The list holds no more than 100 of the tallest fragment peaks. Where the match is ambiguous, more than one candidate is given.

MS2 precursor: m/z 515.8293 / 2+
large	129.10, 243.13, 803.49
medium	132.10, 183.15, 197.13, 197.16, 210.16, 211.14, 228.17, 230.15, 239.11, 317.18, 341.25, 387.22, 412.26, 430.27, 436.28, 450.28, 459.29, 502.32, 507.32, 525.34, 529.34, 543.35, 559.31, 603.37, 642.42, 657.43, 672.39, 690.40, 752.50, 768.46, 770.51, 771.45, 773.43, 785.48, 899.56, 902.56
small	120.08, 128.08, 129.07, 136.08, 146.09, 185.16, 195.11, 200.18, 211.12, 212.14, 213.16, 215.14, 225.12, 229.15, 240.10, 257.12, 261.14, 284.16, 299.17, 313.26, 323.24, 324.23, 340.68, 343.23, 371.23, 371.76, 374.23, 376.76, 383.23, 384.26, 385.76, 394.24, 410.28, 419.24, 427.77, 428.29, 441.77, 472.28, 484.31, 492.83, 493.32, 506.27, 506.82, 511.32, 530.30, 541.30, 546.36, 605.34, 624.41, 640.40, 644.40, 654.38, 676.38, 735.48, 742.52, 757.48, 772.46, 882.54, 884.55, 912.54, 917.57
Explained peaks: {"y7+": 803.49, "y2-H2O+": 243.13, "y6+": 690.40, "y6-H2O+": 672.39, "y8+": 902.56, "int. LSTK": 430.27, "b8++": 450.28, "precursor-NH3++": 507.32, "b7+": 770.51, "b6+": 657.43, "b2+": 228.17, "b5+": 529.34, "int. TK": 230.15, "y5+": 603.37, "b7-H2O+": 752.50, "b2-NH3+": 211.14, "b3+": 341.25, "y4+": 502.32, "y1+": 132.10, "y7-H2O+": 785.48, "b8+": 899.56, "int. STK": 317.18, "b2-H2O+": 210.16, "y2+": 261.14, "int. TK-H2O": 212.14, "b3-H2O+": 323.24, "a3+": 313.26, "a2+": 200.18, "b7-H2O++": 376.76, "b5-H2O+": 511.32, "precursor-H2O++": 506.82, "b8-NH3++": 441.77, "y8-H2O+": 884.55, "b3-NH3+": 324.23, "int. TKIE": 472.28, "int. VL": 213.16, "int. KIE": 371.23, "b6-NH3+": 640.40, "b7++": 385.76, "y3+": 374.23, "a7+": 742.52, "y4-H2O+": 484.31, "int. TKI": 343.23, "b4+": 428.29, "b4-H2O+": 410.28, "int. VL-CO": 185.16, "int. STK-H2O": 299.17}
Best candidate: KVLSTKIEI [0.99]
Precursor error: +0.6 ppm
Matched intensity: 53%
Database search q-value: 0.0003
Source protein: Protein SGT1 homolog (SUGT1, Q9Y2Z0)
Residues: 236-244

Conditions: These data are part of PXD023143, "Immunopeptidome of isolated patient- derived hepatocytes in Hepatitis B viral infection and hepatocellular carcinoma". Species: Homo sapiens. Conditions of this sample: extract: HLA-I bound peptides (immunoprecipitation). Prep note: protease digestion skipped. Spectra were recorded on Orbitrap Fusion Lumos using HCD fragmentation.